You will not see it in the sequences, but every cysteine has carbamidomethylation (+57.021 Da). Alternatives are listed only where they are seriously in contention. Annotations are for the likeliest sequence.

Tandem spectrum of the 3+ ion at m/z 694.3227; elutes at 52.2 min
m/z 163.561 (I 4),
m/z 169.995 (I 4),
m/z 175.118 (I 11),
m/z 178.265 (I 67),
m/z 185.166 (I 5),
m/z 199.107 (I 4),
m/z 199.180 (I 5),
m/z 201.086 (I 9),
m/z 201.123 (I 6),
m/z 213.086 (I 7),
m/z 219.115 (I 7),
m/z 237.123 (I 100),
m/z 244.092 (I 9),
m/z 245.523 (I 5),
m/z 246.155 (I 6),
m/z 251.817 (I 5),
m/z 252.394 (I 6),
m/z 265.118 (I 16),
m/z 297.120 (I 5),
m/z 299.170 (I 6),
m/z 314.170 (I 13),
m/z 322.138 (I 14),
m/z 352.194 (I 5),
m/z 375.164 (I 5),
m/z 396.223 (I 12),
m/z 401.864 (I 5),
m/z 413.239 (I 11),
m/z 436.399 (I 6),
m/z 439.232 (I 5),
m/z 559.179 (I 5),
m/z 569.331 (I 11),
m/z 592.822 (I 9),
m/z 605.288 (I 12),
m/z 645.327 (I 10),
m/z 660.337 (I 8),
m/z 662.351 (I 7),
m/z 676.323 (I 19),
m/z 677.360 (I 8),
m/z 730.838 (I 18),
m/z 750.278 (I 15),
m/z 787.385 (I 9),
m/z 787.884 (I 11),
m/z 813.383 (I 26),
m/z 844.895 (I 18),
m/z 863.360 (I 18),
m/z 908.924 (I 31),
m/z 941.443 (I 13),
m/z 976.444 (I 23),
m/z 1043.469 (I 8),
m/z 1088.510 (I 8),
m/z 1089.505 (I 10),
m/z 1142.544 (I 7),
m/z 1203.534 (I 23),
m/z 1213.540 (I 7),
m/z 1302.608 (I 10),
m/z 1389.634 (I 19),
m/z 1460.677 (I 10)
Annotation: 237.123 -> a2, 908.924 -> y17^2, 813.383 -> y7, 1203.534 -> y10, 676.323 -> y6, 1389.634 -> y12, 844.895 -> y15^2, 730.838 -> y13^2, 265.118 -> b2, 322.138 -> b3, 941.443 -> y8, 605.288 -> y5, 787.884 -> y14^2 13C, 175.118 -> y1, 1302.608 -> y11, 1089.505 -> y9 13C, 1460.677 -> y13, 787.385 -> y14^2, 244.092 -> int GAD, 1088.510 -> y9, 246.155 -> y2, 375.164 -> b4-H2O
Candidate: TYGADLASVDFQHATEEAR, 99%
Modifications: none | Formula: C89H133N25O33 | Error: -1.7 ppm | Precursor neutral mass: 2079.946 Da
Likely co-fragmented peptide: AELVLIDEDDEK (2+), giving 201.086 -> b2, 314.170 -> b3, 413.239 -> b4, 750.278 -> y6, 863.360 -> y7, 976.444 -> y8

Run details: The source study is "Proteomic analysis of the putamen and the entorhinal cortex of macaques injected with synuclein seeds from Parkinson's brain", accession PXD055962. Experimental condition: organism: Papio (baboon). Protease used: trypsin. Fragmentation by HCD; spectra measured on Orbitrap Fusion Lumos.